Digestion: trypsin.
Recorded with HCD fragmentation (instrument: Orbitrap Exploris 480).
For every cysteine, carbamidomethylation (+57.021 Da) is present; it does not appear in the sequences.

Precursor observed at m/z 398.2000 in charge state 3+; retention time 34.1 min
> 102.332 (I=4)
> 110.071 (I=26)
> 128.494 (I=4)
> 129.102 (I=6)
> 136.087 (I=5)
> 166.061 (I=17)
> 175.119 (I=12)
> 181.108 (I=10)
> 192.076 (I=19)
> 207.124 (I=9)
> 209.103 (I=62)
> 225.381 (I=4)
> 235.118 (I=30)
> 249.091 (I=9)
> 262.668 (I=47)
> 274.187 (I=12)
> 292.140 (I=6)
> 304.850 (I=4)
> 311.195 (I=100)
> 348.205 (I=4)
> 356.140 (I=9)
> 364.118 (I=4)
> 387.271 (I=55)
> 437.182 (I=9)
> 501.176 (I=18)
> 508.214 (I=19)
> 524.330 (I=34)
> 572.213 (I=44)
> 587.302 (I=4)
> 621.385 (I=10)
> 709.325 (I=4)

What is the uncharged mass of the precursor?
In daltons, 1191.578, from (m/z − 1.00728) × 3.

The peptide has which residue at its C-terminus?
Arginine, written R.

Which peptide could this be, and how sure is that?
AHM[+15.9949]TDPHIVR
Assignment confidence: very high
Alternatives: none

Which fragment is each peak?
y1 +R: 175.119
y2 +V: 274.187
y3 +I: 387.271
y4 +H: 524.330
y4(2+): 262.668
y5 +P: 621.385
y5(2+): 311.195
b2 +AH: 209.103
b3 +M[+15.9949]: 356.140
b5 +TD: 572.213
b3-64: 292.140
b5-64: 508.214
a2: 181.108
int. PH-28: 207.124
int. PH: 235.118
int. M[+15.9949]T: 249.091
int. PHI: 348.205
int. M[+15.9949]TD: 364.118
int. HM[+15.9949]TD: 501.176
H immonium: 110.071